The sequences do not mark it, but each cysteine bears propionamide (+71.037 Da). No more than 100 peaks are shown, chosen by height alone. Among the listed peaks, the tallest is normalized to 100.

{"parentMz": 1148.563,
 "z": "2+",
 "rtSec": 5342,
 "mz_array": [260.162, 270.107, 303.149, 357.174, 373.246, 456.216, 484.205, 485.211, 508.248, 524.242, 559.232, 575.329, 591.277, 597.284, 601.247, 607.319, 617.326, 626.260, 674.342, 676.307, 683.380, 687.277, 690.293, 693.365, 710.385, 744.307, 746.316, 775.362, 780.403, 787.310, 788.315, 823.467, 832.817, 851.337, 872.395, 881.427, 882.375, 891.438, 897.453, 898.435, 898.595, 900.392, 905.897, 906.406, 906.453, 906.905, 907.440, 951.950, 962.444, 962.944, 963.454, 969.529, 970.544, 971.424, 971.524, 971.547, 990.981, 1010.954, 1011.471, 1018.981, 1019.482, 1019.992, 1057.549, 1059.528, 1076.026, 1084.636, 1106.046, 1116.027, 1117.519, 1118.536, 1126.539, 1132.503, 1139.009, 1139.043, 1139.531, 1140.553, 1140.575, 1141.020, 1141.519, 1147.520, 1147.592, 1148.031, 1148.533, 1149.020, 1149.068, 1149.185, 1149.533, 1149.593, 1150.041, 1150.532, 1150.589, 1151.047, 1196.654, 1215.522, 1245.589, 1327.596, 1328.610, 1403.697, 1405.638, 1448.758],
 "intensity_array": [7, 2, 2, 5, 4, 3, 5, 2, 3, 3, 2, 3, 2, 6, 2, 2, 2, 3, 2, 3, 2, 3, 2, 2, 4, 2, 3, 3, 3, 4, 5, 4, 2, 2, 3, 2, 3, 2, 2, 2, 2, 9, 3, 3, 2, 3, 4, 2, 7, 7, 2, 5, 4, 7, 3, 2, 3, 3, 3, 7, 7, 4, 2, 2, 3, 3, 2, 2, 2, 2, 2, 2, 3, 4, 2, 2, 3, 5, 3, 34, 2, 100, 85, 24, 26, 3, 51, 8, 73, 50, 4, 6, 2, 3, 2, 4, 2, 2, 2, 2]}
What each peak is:
y2: 260.162
y3: 373.246
y8: 969.529
y10: 1196.654
b4: 357.174
b6: 601.247
b8: 787.310
b9: 900.392
b10: 971.424
b13: 1327.596
b9-H2O: 882.375
a9: 872.395
PEQE internal: 484.205
PEQEI internal: 597.284
PEQE internal 13C: 485.211
b13 13C: 1328.610
Candidate: GEAVDEGEIAENLPEQEILIQ
Probability: 0.99
Molecular formula: C98H158N24O39
Share of listed intensity explained: 9%
Cleavages seen: 9 of 20
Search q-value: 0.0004
Protein: Cytoplasmic dynein 1 heavy chain 1 (DYNC1H1, Q14204)
Taxon: Homo sapiens
Observed mass: 2295.111 Da

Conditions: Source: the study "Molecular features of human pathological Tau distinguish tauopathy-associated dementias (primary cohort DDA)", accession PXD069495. Material from Homo sapiens was analysed. Recorded for this sample: material: cerebral cortex; clinical group: chronic traumatic encephalopathy; extract: sarkosyl-insoluble fraction. Proteolytic enzyme: trypsin. Mass spectrometer: timsTOF Pro.